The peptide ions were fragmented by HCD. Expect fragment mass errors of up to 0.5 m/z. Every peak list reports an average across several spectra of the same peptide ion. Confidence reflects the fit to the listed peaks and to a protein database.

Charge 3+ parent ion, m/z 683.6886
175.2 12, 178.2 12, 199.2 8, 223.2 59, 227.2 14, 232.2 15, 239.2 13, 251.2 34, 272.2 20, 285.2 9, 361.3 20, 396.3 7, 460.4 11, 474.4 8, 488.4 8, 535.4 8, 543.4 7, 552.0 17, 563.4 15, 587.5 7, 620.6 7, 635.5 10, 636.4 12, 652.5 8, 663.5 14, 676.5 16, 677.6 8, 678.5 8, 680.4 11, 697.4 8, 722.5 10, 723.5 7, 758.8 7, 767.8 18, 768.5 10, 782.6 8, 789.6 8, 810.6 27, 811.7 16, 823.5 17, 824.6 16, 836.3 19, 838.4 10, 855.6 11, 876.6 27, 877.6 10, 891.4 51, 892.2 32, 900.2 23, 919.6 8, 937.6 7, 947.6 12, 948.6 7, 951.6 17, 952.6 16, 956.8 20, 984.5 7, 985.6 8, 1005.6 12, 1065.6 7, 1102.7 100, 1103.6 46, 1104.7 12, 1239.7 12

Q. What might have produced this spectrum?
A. HIQGVQFHPESIITTEGR
Estimated confidence: 99%
Competing matches: n/a

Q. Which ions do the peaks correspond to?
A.
175.2 → y1
223.2 → a2
232.2 → y2
251.2 → b2
361.3 → y3
474.4 → b8++
535.4 → b5
552.0 → y10++
563.4 → y5
587.5 → b10++
620.6 → y11++
635.5 → a6
663.5 → b6
676.5 → y6
677.6 → y6 13C
782.6 → a7
789.6 → y7
810.6 → b7
811.7 → b7 13C
836.3 → y15++ or b15-H2O++
876.6 → y8
877.6 → y8 13C
900.2 → y16++
919.6 → a8
947.6 → b8
948.6 → b8 13C
956.8 → y17++
1005.6 → y9
1102.7 → y10
1103.6 → y10 13C
1239.7 → y11